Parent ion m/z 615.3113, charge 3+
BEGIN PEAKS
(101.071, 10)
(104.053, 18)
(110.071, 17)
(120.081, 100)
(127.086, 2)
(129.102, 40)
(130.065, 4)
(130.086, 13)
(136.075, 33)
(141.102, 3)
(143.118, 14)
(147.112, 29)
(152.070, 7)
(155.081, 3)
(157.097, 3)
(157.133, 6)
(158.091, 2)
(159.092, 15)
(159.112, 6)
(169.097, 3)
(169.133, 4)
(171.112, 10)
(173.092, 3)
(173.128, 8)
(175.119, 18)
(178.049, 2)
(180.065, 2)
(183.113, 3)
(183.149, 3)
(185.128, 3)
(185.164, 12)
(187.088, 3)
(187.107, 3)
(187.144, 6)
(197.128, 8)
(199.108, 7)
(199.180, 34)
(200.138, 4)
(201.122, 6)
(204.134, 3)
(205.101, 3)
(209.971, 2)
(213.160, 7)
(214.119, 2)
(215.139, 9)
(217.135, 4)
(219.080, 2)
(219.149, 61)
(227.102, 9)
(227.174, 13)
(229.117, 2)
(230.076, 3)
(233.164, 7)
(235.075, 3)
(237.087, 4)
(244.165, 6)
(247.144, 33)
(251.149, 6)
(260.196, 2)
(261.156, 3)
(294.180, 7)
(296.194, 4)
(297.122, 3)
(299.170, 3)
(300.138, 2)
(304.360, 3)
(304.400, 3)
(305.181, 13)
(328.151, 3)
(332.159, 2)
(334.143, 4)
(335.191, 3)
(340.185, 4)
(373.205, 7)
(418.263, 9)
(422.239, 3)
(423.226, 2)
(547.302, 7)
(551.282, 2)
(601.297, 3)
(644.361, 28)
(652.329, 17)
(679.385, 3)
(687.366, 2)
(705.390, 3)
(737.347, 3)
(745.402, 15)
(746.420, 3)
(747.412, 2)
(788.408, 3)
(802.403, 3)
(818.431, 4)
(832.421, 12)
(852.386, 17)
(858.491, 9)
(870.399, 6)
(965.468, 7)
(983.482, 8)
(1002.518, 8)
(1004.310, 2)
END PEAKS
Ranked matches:
1. VSM[Oxidation]LATM[Oxidation]GYITPEITGK, toss-up, 60%
2. VSM[Oxidation]LATM[Oxidation]GYITPELTGK, toss-up, 40%
These differ only by I and L, which have the same mass.
Assigned peaks (first sequence): y1-H2O = 129.102, imm(Y) = 136.075, y1 = 147.112, y6 = 644.361, imm(M) = 104.053, y7 = 745.402, y3 = 305.181, y1-NH3 = 130.086, y4 = 418.263, y8 = 858.491, y7++ = 373.205, y5 = 547.302, a2 = 159.112, y4-NH3++ = 201.122, internal PEI = 340.185, b3 = 334.143, y2 = 204.134, b6-H2O = 601.297, b2 = 187.107, internal TPE = 328.151, b2-H2O = 169.097

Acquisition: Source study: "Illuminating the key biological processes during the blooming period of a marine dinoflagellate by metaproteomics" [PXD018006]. The sample was obtained from Prorocentrum donghaiense. Sample conditions: material: cells (field phytoplankton); setting: coastal sea, dinoflagellate bloom area; extract: tryptic peptides, high-pH reversed-phase fraction. The proteins were cleaved with trypsin. Instrument: Q Exactive HF (fragmentation by HCD).